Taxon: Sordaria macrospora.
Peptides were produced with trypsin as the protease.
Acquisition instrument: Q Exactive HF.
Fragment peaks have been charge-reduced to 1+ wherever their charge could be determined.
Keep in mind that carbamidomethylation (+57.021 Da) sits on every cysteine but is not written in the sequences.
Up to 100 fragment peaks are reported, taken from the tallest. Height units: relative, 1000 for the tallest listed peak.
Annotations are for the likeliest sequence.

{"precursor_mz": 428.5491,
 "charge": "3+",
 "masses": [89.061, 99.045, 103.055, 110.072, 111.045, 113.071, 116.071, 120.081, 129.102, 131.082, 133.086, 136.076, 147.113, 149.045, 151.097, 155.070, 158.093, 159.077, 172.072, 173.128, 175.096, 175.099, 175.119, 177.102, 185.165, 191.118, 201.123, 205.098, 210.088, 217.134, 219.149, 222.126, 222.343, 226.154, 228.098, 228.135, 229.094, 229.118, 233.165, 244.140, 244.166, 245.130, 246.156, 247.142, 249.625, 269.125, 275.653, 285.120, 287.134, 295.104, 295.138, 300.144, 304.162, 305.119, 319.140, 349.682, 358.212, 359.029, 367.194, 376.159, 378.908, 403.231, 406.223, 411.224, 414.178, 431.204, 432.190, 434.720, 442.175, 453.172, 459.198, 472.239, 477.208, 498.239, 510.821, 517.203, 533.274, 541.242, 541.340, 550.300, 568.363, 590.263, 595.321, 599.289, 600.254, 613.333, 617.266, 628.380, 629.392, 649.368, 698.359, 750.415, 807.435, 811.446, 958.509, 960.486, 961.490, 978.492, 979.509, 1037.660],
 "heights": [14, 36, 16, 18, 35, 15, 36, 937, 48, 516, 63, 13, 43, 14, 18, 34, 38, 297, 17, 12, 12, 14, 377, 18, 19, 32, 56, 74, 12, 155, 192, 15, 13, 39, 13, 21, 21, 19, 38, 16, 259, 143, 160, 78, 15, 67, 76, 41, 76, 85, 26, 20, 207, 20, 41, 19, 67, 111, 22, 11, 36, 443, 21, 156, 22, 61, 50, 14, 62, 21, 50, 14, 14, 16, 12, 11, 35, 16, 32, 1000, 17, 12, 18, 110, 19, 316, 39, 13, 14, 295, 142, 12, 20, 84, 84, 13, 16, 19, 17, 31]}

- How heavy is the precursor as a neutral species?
  Taking the proton mass 1.00728 off the m/z and then multiplying by 3 gives 1282.625 Da.

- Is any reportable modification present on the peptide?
  None.

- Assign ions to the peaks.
  175.119: y1; 304.162: y2; 403.231: y3; 550.300: y4; 275.653: y4^2+; 649.368: y5; 750.415: y6; 807.435: y7; 159.077: b2; 477.208: b5; 158.093: y1-17; 287.134: y2-17; 533.274: y4-17; 367.194: y6-17^2+; 960.486: y9-18; 459.198: b5-18; 517.203: b6-17; 617.266: b7-18; 131.082: a2; 172.072: int GN; 173.128: int TV-28; 177.102: int FG-28; 201.123: int TV; 205.098: int FG; 229.094: int GNG; 229.118: int VE; 319.140: int FGN; 376.159: int FGNG; 120.081: imm. F

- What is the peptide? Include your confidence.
  SAFGNGTVFVER
Posterior probability: 0.99